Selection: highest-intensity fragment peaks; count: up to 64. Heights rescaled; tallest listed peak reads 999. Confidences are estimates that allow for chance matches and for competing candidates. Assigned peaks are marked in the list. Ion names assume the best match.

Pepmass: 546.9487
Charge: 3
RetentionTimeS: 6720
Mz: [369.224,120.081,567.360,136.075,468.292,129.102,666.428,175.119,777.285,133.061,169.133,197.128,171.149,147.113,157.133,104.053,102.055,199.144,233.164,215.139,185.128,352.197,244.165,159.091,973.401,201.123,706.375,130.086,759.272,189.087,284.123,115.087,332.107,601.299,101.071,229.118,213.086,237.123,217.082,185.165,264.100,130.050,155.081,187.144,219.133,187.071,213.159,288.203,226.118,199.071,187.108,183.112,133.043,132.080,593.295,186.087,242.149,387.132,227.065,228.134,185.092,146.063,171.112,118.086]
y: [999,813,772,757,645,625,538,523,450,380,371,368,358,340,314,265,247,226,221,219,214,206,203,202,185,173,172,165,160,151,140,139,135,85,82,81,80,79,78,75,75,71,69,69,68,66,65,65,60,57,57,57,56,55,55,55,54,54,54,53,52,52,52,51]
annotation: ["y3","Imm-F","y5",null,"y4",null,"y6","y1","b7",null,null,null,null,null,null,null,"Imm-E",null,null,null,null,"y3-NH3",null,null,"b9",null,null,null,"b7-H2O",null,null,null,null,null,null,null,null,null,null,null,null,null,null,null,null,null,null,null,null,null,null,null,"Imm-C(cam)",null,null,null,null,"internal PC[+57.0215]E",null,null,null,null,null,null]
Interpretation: DGPC[+57.0215]EFAPVVVVPPR
Reliability: highly likely, 90%
Molecular formula: C74H115N19O21S | Explained intensity: 41% | Neutral mass: 1637.824 Da | Stretches of unproven order: D1-A7, P8-V9

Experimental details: This sample is of Homo sapiens origin. Experimental condition: method: strong cation exchange fractionation; extract: strong cation exchange peptide fraction; fraction: SCX fraction 3. Peptides were generated by digestion with trypsin. How were the ions fragmented? By HCD.